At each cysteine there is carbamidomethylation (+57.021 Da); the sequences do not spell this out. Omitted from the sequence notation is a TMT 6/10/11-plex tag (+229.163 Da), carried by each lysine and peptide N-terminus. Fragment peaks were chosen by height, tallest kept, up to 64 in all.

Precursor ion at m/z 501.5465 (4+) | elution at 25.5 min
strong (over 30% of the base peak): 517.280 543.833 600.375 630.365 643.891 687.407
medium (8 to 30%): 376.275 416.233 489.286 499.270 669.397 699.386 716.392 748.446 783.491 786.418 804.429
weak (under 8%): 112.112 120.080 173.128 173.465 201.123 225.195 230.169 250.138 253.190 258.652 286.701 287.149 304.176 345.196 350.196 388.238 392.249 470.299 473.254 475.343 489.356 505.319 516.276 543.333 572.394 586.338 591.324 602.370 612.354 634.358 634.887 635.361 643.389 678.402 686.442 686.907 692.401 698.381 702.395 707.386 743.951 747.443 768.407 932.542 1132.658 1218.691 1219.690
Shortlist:
  DATLSSIFRPGGPVK (very strong, 99%)
Modifications: only the fixed ones | Mass error: -2.4 ppm | Matched intensity: 82% | Bonds covered: 13 of 14 | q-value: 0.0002 | Protein: Serine-type peptidase-like protein (CTHT_0045610, G0S9E9) | Protein positions: 477-491 | Species: Chaetomium thermophilum | Precursor neutral mass: 2002.157 Da | Order not fixed by the main ion series: none
Peaks accounted for: 543.833 -> y8++, 517.280 -> b3, 687.407 -> y11++, 643.891 -> y10++, 600.375 -> y9++, 630.365 -> b4, 499.270 -> b3-H2O, 783.491 -> y6, 376.275 -> y1, 416.233 -> b2, 786.418 -> b6-H2O, 716.392 -> b12++, 699.386 -> b5-H2O, 804.429 -> b6, 489.286 -> a3, 470.299 -> y7++, 173.128 -> int. LS-CO, 345.196 -> b1, 475.343 -> y2, 602.370 -> a4, 678.402 -> y11-H2O++, 392.249 -> y6++, 230.169 -> intact tag, 612.354 -> b4-H2O, 707.386 -> b12-H2O++, 388.238 -> a2, 304.176 -> int. FR, 686.442 -> y5, 743.951 -> y12++, 120.080 -> F immonium, 286.701 -> y3++, 572.394 -> y3, 201.123 -> int. LS, 634.887 -> y10-H2O++

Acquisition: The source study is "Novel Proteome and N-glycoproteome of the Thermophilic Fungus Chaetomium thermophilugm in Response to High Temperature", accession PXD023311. The sample material stems from Thermochaetoides thermophila. Recorded for this sample: strain: CGMCC 3.17990; material: mycelium; medium: CCM medium; time: 3 days growth; temperature: 30, 50 and 55 °C mixed in one TMT set; fraction: 10. The enzyme used for digestion was trypsin. Instrument = Q Exactive Plus; fragmentation = HCD.